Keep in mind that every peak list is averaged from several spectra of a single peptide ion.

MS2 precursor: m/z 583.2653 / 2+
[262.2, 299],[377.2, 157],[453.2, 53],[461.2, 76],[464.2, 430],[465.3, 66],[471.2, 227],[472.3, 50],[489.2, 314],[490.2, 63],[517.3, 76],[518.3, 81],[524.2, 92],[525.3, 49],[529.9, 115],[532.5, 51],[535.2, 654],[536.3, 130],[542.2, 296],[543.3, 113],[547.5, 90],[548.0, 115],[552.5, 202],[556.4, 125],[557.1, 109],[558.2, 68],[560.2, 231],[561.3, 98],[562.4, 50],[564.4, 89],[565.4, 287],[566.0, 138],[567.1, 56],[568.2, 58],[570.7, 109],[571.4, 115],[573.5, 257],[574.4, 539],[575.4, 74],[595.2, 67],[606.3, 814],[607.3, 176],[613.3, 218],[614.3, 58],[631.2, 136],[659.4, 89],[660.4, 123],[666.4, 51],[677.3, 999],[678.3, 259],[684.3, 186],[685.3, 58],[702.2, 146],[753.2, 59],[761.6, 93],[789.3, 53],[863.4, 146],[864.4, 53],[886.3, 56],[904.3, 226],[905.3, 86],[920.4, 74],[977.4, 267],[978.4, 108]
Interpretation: TSGGWAAASDSR
ID confidence: 99%
Other contenders: none
Modifications: none; Formula: C47H72N16O19; Calculated monoisotopic mass: 1164.5160 Da; Intensity explained: 73%; Cleavages seen: 9 of 11; Protein: Glutathione hydrolase 1 proenzyme (Ggt1, P07314); Residues: 549-560
Assignments: y2 at 262.2 | y3 at 377.2 | a5 at 461.2 | y4 at 464.2 | y4 M+1 at 465.3 | b5-H2O at 471.2 | b5-H2O M+1 at 472.3 | b5 at 489.2 | b5 M+1 at 490.2 | y5-H2O at 517.3 | y5 at 535.2 | y5 M+1 at 536.3 | b6-H2O at 542.2 | b6-H2O M+1 at 543.3 | b6 at 560.2 | b6 M+1 at 561.3 | parent-H2O(2+) at 574.4 | y6 at 606.3 | y6 M+1 at 607.3 | b7-H2O at 613.3 | b7-H2O M+1 at 614.3 | b7 at 631.2 | y7 at 677.3 | y7 M+1 at 678.3 | b8-H2O at 684.3 | b8 at 702.2 | b9 at 789.3 | y8 at 863.4 | y8 M+1 at 864.4 | b10-H2O at 886.3 | b10 at 904.3 | b10 M+1 at 905.3 | y9 at 920.4 | y10 at 977.4 | y10 M+1 at 978.4

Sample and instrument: The material is from Rattus norvegicus. These are CID spectra. MS2 resolution: low (0.5 m/z tolerance).